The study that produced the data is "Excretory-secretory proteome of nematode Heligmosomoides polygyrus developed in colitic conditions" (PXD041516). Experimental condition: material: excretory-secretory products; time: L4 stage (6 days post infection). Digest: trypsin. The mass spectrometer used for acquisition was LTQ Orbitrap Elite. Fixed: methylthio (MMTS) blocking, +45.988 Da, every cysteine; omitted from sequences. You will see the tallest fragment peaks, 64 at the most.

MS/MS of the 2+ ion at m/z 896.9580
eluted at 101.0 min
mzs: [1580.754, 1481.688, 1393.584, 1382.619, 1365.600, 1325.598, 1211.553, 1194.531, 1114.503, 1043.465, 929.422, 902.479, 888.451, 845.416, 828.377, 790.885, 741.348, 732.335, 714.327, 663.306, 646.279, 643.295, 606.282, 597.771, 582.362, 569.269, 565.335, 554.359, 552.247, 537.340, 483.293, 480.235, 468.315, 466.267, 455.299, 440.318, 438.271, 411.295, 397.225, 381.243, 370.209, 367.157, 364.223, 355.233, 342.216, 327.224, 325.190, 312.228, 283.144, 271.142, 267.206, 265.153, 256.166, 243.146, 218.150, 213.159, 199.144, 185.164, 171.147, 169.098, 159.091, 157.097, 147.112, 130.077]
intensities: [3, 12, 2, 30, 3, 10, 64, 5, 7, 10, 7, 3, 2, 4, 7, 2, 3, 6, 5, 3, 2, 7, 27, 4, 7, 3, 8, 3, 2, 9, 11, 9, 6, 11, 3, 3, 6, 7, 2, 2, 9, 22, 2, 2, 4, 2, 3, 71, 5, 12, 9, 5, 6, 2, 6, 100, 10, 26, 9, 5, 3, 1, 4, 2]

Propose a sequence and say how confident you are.
VLVVGNPANTNAYICAK, confident

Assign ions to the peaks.
y1 +K = 147.11 | y2 +A = 218.15 | y4 +IC = 480.24 | y5 +Y = 643.30 | y6 +A = 714.33 | y7 +N = 828.38 | y8 +T = 929.42 | y9 +N = 1043.47 | y10 +A = 1114.50 | y11 +P = 1211.55 | y11^2 = 606.28 | y12 +N = 1325.60 | y12^2 = 663.31 | y13 +G = 1382.62 | y14 +V = 1481.69 | y14^2 = 741.35 | y15 +V = 1580.75 | y15^2 = 790.89 | b2 +VL = 213.16 | b3 +V = 312.23 | b4 +V = 411.30 | b5 +G = 468.32 | b6 +N = 582.36 | y11-NH3 = 1194.53 | y11-NH3^2 = 597.77 | y13-NH3 = 1365.60 | y14-H2O^2 = 732.34 | b6-NH3 = 565.34 | a2 = 185.16 | prec-NH3^2 = 888.45 | internal VG = 157.10 | internal PA = 169.10 | internal VV = 199.14 | internal VVG = 256.17 | internal VGN = 271.14 | internal VVGN = 370.21 | internal PANTNA = 569.27

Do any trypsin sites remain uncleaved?
No, none.

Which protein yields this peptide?
Malate dehydrogenase (HPBE_LOCUS15304, A0A3P8B629), residues 125 to 141.